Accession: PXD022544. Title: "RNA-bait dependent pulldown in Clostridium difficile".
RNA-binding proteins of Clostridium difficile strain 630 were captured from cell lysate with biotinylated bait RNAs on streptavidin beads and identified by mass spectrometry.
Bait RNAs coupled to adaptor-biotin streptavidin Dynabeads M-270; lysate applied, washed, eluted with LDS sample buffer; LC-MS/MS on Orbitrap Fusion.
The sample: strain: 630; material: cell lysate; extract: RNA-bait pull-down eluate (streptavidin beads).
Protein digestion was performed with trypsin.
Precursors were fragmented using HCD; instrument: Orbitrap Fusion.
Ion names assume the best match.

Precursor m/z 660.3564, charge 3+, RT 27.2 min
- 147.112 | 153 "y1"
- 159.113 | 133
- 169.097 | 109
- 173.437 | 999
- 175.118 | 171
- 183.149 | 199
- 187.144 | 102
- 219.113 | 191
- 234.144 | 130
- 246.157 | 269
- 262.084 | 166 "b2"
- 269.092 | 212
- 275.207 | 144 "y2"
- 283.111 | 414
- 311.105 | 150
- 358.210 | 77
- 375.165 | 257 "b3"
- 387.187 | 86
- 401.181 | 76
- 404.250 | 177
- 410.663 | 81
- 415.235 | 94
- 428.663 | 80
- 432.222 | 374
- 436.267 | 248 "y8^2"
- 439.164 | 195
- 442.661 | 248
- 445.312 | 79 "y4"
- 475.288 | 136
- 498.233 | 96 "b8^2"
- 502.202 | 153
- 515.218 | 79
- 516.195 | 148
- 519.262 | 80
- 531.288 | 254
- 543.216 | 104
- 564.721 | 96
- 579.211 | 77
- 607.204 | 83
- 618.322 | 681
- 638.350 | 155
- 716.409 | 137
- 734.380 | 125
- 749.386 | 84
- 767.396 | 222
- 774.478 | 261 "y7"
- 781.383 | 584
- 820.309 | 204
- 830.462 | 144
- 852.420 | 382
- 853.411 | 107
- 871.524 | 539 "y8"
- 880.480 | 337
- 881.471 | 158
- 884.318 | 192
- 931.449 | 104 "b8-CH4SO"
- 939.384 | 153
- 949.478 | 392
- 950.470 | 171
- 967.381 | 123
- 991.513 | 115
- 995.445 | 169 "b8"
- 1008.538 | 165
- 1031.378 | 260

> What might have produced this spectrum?
M(+15.99)NITKFEDLPISEGIKK
Conf.: 99%
Close rivals: none in contention

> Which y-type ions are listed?
y1, y2, y4, y7 and y8.